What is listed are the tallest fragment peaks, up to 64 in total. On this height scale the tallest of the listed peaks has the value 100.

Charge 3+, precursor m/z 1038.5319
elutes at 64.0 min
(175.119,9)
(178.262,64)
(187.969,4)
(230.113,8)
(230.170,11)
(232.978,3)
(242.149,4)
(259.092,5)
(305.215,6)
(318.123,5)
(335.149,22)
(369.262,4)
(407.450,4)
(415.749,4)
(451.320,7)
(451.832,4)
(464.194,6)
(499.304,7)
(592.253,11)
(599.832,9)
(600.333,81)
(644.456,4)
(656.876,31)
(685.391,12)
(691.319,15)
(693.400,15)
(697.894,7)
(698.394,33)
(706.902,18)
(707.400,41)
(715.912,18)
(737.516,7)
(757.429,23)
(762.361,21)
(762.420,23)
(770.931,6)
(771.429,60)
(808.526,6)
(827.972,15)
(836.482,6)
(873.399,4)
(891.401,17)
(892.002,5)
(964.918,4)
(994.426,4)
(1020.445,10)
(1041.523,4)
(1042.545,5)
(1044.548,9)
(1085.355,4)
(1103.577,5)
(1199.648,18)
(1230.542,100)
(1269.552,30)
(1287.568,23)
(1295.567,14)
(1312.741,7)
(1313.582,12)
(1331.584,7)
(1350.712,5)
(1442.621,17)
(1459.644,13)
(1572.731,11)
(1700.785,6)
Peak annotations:
175.119 y1 +R
335.149 y2 +C[Carbamidomethyl]
464.194 y3 +E
592.253 y4 +Q
691.319 y5 +V
762.361 y6 +A
891.401 y7 +E
1020.445 y8 +E
1230.542 y10 +E[Dehydrated]V
1331.584 y11 +T
1459.644 y12 +Q
1572.731 y13 +L
1700.785 y14 +Q
737.516 b1 +[TMTpro]-K[TMTpro]
369.262 b1^2+
499.304 b3^2+ +ME
1199.648 b5 +SD
600.333 b5^2+
1312.741 b6 +L
656.876 b6^2+
707.400 b7^2+ +T
771.429 b8^2+ +Q
827.972 b9^2+ +L
892.002 b10^2+ +Q
318.123 y2-17
873.399 y7-18
1313.582 y11-18
1442.621 y12-17
698.394 b7-18^2+
762.420 b8-18^2+
1103.577 b14-17^2+
230.113 internal-TQ
242.149 internal-QL
259.092 internal-EE
305.215 cleaved tag
Call: [TMTpro]-K[TMTpro]MESDLTQLQTE[Dehydrated]VEEAVQEC[Carbamidomethyl]R
Probability correct: 70%
Could also be: [TMTpro]-K[TMTpro]MESDLTQLQT[Dehydrated]EVEEAVQEC[Carbamidomethyl]R (prob. 15%); something else (prob. 15%)
Too few site-determining ions to place the modification firmly.
Measured neutral mass: 3112.574 Da

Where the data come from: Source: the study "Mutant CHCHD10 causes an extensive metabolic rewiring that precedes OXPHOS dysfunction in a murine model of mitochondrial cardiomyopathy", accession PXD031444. Species sampled: Mus musculus. Peptides were generated by digestion with trypsin. Which instrument and fragmentation? Orbitrap Fusion Lumos and HCD.